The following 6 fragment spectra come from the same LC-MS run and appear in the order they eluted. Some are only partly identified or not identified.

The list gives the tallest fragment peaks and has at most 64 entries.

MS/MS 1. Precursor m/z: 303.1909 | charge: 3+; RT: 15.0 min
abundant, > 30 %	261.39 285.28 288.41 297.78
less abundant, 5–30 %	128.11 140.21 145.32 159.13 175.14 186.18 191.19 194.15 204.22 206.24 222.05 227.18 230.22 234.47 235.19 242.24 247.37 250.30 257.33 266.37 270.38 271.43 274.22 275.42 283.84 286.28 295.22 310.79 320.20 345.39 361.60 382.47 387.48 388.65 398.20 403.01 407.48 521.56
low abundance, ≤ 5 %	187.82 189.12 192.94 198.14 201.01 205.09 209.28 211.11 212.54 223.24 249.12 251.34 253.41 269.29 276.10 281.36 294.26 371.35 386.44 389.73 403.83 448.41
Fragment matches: 288.41 y2 | 261.39 b4^2 | 387.48 y3 | 398.20 y6^2 | 407.48 b3 | 310.79 b5^2 | 521.56 b4 | 388.65 y3 13C
Leading candidate: LRHNVIR (confidence 95%)
PTMs: none | Elemental formula: C39H70N16O9 | Monoisotopic mass: 906.5512 Da | Matched intensity: 24% | Cleavages seen: 4 of 6

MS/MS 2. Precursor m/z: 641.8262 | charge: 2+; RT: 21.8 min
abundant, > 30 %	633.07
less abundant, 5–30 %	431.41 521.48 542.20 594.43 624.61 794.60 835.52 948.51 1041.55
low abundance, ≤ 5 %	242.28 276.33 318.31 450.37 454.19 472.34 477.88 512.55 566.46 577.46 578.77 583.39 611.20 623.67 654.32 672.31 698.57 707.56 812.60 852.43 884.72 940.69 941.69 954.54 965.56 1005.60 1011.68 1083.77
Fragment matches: 633.07 prec-H2O^2 | 1041.55 y9 | 594.43 y5 | 431.41 y4 | 835.52 b7-NH3 | 521.48 y9^2 | 794.60 y7 | 948.51 b8-NH3 | 318.31 y3 | 707.56 y6 | 954.54 y8 | 1005.60 b9-NH3 | 477.88 y8^2 | 242.28 b2 | 965.56 b8 | 472.34 b4-NH3
Leading candidate: QISC(cam)SLYLGNK (confidence 99%)
PTMs: carbamidomethylation on C4 | Elemental formula: C55H91N15O18S | Monoisotopic mass: 1281.6387 Da | Matched intensity: 77% | Cleavages seen: 7 of 10

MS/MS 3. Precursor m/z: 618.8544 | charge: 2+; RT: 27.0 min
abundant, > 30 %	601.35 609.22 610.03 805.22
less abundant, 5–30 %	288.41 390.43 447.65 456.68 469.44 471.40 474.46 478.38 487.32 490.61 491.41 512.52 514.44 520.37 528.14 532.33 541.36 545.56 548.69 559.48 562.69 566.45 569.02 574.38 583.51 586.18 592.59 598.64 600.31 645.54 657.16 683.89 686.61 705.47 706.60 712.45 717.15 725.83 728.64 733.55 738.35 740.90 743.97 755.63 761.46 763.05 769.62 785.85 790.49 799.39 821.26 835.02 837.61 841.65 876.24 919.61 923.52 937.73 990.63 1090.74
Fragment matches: 610.03 prec-H2O^2 | 990.63 y9 | 705.47 y6 | 532.33 b5 | 545.56 y10^2 | 645.54 b6 | 514.44 b5-H2O | 574.38 y5-H2O | 919.61 y8 | 1090.74 b10 | 728.64 b7-H2O
Leading candidate: FVATLITALC(cam)K (confidence 99%)
PTMs: carbamidomethylation on C10 | Elemental formula: C57H97N13O15S | Monoisotopic mass: 1235.6948 Da | Matched intensity: 23% | Cleavages seen: 6 of 10

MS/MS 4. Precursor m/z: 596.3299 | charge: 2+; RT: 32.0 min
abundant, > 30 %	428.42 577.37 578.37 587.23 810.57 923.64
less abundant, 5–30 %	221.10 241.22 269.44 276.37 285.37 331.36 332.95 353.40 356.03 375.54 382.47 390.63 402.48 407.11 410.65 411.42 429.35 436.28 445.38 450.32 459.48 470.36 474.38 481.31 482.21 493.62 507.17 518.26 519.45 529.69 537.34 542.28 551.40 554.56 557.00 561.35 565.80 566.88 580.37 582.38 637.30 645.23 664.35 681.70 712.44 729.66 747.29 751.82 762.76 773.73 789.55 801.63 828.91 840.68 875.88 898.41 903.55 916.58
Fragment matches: none
Leading candidate: unassigned

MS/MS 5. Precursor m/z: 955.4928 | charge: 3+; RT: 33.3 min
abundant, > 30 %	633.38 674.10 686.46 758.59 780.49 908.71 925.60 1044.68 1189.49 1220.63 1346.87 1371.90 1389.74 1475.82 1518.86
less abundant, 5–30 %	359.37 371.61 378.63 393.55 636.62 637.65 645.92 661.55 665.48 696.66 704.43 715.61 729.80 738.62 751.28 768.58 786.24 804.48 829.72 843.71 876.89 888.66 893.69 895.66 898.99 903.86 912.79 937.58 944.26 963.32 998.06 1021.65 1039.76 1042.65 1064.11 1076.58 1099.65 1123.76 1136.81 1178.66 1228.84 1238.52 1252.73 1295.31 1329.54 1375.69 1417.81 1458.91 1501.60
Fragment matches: 1346.87 y11 | 674.10 y11^2 | 780.49 y6 | 1389.74 b13 | 633.38 b6 or y5 | 686.46 b13-H2O^2 | 1475.82 y12 | 1518.86 b14 | 908.71 y7 | 1136.81 y9 | 1076.58 b10 | 829.72 y14-H2O^2 | 738.62 y12^2 | 1021.65 y8 | 1375.69 y24^2 | 645.92 b12^2
Leading candidate: DLIGM(ox)SNSELLTVEPLDLQFPFELK (confidence 45%) / DLIGM(ox)SNSELITVEPLDLQFPFELK (confidence 45%)

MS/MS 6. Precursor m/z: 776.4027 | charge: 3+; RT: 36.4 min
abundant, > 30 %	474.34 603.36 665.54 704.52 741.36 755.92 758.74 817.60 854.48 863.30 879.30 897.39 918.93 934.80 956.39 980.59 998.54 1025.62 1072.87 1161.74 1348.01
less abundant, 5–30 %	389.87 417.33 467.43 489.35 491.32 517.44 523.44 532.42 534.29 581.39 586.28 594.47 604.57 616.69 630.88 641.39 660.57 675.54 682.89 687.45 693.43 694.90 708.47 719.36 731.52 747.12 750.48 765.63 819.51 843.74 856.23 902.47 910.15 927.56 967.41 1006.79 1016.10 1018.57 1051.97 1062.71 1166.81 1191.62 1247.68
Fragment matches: 704.52 y6 | 474.34 y4 | 863.30 b15^2 | 665.54 b12-H2O^2 | 755.92 b13^2 | 603.36 y5 | 980.59 y8 | 1161.74 b10 | 956.39 b17^2 | 817.60 y7 | 934.80 b8 | 1348.01 b12 | 998.54 y17^2 | 819.51 b7 | 581.39 b10^2 | 1166.81 y10 | 687.45 y6-NH3 | 1062.71 b9 or y9-NH3 | 927.56 b16^2 | 417.33 y3
Leading candidate: AIFTC(cam)LLDQVSVYITEGLER (confidence 99%)
PTMs: carbamidomethylation on C5 | Elemental formula: C104H167N25O33S | Monoisotopic mass: 2326.1879 Da | Matched intensity: 46% | Cleavages seen: 10 of 19

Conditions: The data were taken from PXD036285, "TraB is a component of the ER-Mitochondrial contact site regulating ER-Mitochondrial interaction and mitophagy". Sample origin: Arabidopsis thaliana. Tandem affinity purification of a tagged ER protein (VAP27-1) from Arabidopsis cell suspension cultures to find interacting proteins, including the mitochondrial TraB family protein. Conditions of this sample: material: cell suspension culture; strain: PSB-D. The peptides result from digestion with trypsin. Acquisition instrument: LTQ Orbitrap Velos. Fragment m/z values are accurate only to about 0.5.